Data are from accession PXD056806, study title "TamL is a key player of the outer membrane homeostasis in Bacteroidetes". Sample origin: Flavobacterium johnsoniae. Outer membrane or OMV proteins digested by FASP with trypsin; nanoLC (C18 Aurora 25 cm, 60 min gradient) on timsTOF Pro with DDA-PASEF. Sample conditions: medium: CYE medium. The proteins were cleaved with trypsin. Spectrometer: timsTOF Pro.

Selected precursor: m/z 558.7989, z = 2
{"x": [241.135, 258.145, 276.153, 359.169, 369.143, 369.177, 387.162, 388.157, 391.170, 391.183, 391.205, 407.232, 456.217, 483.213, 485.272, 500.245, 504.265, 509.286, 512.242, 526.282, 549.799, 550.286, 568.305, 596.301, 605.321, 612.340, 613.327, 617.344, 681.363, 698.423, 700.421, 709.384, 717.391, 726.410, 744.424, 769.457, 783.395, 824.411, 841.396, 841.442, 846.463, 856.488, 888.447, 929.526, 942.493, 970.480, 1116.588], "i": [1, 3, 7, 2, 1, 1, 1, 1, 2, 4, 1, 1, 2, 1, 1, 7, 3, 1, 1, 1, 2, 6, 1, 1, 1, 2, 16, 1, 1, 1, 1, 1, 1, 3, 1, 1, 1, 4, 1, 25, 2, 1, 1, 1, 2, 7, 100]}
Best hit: RDDLLLDEK, probability 99%
Modified residues: none
Formula: C47H81N13O18
Monoisotopic mass: 1115.5823 Da
Backbone bonds with an ion: 6 of 8
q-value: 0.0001
Protein: Transcription termination factor Rho (rho, A0A1M5IP70)
Residues: 551-559
Protein's organism: Flavobacterium johnsoniae
Order not fixed by the main ion series: R1-D3
Fragment annotation:
- 258.145: y2-H2O
- 276.153: y2
- 359.169: a3
- 387.162: b3
- 391.183: y3
- 483.213: b4-NH3
- 500.245: b4
- 504.265: y4
- 549.799: prec-H2O^2
- 550.286: prec-NH3^2
- 596.301: b5-NH3
- 613.327: b5
- 617.344: y5
- 709.384: b6-NH3
- 726.410: b6
- 824.411: b7-NH3
- 841.442: b7
- 942.493: y8-H2O
- 970.480: b8
- 1116.588: prec